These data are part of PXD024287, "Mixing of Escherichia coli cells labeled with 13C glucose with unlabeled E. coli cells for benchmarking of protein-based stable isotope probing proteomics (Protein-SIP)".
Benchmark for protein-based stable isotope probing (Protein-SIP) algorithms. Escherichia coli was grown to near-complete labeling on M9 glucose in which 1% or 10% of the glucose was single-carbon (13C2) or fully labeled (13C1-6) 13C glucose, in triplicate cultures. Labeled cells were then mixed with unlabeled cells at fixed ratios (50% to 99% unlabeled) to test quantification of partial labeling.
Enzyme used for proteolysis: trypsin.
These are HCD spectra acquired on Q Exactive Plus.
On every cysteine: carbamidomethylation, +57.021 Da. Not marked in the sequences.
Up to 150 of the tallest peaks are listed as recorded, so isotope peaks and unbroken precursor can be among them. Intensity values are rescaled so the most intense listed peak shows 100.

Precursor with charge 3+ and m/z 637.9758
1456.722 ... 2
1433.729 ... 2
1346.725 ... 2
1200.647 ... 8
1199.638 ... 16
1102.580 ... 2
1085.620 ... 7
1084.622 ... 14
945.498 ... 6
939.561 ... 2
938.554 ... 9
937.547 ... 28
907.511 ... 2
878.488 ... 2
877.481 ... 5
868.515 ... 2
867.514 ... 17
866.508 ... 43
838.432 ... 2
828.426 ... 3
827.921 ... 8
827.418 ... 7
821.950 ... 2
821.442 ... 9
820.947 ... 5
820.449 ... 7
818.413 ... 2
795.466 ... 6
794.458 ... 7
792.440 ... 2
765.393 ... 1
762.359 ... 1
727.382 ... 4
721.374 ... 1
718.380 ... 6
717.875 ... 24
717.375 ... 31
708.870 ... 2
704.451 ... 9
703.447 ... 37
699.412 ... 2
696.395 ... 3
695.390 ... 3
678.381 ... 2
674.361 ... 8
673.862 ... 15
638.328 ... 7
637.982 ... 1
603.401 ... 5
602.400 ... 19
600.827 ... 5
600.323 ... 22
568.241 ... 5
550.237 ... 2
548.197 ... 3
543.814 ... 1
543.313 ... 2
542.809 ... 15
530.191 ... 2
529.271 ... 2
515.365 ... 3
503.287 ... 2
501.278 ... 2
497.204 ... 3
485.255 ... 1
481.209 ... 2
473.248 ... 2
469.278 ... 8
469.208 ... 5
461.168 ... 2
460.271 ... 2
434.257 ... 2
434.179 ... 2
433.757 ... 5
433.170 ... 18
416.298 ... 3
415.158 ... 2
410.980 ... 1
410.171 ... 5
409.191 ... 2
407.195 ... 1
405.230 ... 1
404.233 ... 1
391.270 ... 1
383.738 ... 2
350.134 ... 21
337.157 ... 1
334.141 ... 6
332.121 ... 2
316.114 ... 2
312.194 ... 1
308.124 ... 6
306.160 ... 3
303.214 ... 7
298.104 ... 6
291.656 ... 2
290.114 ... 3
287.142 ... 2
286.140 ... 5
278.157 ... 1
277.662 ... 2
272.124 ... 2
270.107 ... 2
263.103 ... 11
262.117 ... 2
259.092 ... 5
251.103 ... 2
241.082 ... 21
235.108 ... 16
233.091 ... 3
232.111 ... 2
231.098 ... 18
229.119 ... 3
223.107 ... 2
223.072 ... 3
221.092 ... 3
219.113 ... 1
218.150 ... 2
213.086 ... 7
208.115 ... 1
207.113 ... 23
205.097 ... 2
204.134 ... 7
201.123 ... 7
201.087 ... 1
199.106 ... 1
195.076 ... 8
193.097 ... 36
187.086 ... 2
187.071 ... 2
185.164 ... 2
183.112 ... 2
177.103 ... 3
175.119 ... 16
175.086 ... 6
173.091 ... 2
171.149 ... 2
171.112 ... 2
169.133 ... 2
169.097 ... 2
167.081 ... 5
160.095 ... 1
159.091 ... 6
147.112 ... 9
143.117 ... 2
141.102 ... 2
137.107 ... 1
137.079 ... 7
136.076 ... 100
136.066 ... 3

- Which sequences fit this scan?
  - EEGYSFDFAYTSVLKR - secure, 99%

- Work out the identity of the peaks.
  136.08 (Imm-Y); 137.08 (Imm-Y iso1); 175.12 (y1); 187.07 (int EG); 193.10 (int GY-CO); 207.11 (int SF-CO); 208.12 (int SF-CO iso1); 219.11 (int FA); 221.09 (int GY); 223.11 (int YS-CO); 231.10 (a2); 233.09 (int YS-H2O); 235.11 (int SF); 241.08 (b2-H2O); 251.10 (int YS); 259.09 (b2); 263.10 (int FD); 290.11 (int GYS-H2O); 298.10 (b3-H2O); 303.21 (y2); 308.12 (int GYS); 316.11 (b3); 334.14 (int DFA); 350.13 (int EGY); 410.17 (int FDF); 416.30 (y3); 433.76 (y7 2+); 434.26 (y7 2+ iso1); 460.27 (y8-H2O 2+); 461.17 (b4-H2O); 469.28 (y8 2+); 481.21 (int FDFA); 497.20 (int SFDF); 515.37 (y4); 542.81 (y9 2+); 543.31 (y9 2+ iso1); 543.81 (y9 2+ iso2); 548.20 (b5-H2O); 600.32 (y10 2+); 600.83 (y10 2+ iso1); 602.40 (y5); 603.40 (y5 iso1); 673.86 (y11 2+); 674.36 (y11 2+ iso1); 703.45 (y6); 704.45 (y6 iso1); 708.87 (y12-NH3 2+); 717.38 (y12 2+); 717.88 (y12 2+ iso1); 718.38 (y12 2+ iso2); 818.41 (y14-H2O 2+); 827.42 (y14 2+); 827.92 (y14 2+ iso1); 828.43 (y14 2+ iso2); 866.51 (y7); 867.51 (y7 iso1); 868.52 (y7 iso2); 937.55 (y8); 938.55 (y8 iso1); 939.56 (y8 iso2); 1084.62 (y9); 1085.62 (y9 iso1); 1199.64 (y10); 1200.65 (y10 iso1); 1346.73 (y11); 1433.73 (y12)